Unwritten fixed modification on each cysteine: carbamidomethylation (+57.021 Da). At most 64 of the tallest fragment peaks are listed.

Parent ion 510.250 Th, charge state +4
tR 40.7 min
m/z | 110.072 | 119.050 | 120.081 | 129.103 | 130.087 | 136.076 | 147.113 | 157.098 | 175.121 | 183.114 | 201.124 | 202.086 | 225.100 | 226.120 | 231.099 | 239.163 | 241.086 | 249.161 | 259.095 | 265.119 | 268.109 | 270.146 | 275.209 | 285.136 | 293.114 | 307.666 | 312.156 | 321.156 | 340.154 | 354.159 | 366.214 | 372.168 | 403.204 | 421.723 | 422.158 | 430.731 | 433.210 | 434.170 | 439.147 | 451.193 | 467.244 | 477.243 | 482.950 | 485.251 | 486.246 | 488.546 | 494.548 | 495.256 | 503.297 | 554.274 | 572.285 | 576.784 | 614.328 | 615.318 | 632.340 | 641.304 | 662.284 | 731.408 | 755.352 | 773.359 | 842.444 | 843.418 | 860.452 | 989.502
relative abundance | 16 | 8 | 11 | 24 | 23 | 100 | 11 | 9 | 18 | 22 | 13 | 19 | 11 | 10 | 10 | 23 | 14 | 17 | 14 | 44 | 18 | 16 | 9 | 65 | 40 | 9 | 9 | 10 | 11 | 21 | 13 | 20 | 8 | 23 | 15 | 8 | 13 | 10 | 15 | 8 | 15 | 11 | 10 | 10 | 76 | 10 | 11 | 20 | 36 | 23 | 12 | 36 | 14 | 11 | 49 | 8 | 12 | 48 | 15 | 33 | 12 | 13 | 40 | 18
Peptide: FHSLSSNLYEEVENNKK
Posterior probability: 90%
Modified residues: none
Explained intensity: 78%
Backbone bonds with an ion: 13 of 16
Source protein: Protein FAM81B (FAM81B, Q96LP2)
Protein positions: 299-315
Observed mass: 2036.971 Da
Residues whose order the peaks leave open: F1-H2, S6-N7
Fragment assignments: H immonium (110.072), F immonium (120.081), y1-H2O (129.103), y1-NH3 (130.087), Y immonium (136.076), y1 (147.113), internal SL-H2O (183.114), internal SL (201.124), internal HS (225.100), internal EE-CO (231.099), internal EE (259.095), internal YE-CO (265.119), y2 (275.209), b2 (285.136), internal YE (293.114), y5-H2O^2 (307.666), b6-H2O^2 (321.156), b3-H2O (354.159), b3 (372.168), y7-H2O^2 (421.723), internal YEE (422.158), y7^2 (430.731), b4-H2O (467.244), b4 (485.251), y8-H2O^2 (486.246), y8^2 (495.256), y4 (503.297), b5-H2O (554.274), b5 (572.285), y9^2 (576.784), y5-H2O (614.328), y5-NH3 (615.318), y5 (632.340), b6-H2O (641.304), y6 (731.408), b7-H2O (755.352), b7 (773.359), y7-H2O (842.444), y7-NH3 (843.418), y7 (860.452), y8 (989.502)

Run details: The sample was taken from Homo sapiens. Proteins were subjected to digestion with trypsin. Fragmentation type: HCD.